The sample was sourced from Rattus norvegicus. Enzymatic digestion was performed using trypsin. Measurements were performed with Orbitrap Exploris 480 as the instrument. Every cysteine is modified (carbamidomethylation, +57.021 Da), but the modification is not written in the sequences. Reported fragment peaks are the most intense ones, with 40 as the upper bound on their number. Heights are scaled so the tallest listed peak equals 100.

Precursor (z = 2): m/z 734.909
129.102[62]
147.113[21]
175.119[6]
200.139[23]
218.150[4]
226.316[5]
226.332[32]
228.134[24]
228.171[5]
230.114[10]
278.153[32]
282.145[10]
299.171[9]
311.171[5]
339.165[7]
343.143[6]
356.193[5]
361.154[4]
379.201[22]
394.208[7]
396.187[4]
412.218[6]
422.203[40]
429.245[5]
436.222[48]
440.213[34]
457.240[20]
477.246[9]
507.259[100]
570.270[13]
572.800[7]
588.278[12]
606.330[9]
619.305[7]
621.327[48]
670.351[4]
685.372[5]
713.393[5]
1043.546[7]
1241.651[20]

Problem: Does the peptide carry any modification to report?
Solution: No modification to report.

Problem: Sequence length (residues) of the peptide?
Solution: Its length is 14 residues.

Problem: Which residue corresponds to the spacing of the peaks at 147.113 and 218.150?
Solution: Taking the difference yields 71.037, in agreement with alanine (A), residue mass 71.037.

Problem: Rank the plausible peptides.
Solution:
1. VKPTSDKNQGPVAK - very high, 99%

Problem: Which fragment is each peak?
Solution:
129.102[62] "y1-H2O"
147.113[21] "y1"
175.119[6] "?"
200.139[23] "y2-H2O"
218.150[4] "y2"
226.316[5] "?"
226.332[32] "?"
228.134[24] "?"
228.171[5] "b2"
230.114[10] "?"
278.153[32] "?"
282.145[10] "?"
299.171[9] "?"
311.171[5] "?"
339.165[7] "?"
343.143[6] "?"
356.193[5] "?"
361.154[4] "?"
379.201[22] "?"
394.208[7] "?"
396.187[4] "?"
412.218[6] "?"
422.203[40] "?"
429.245[5] "?"
436.222[48] "?"
440.213[34] "?"
457.240[20] "?"
477.246[9] "?"
507.259[100] "?"
570.270[13] "?"
572.800[7] "y11++"
588.278[12] "?"
606.330[9] "?"
619.305[7] "?"
621.327[48] "y12++"
670.351[4] "?"
685.372[5] "y13++"
713.393[5] "y7"
1043.546[7] "y10"
1241.651[20] "y12"

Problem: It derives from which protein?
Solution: Microtubule-associated protein 6 (Map6, Q63560), residues 617 to 630.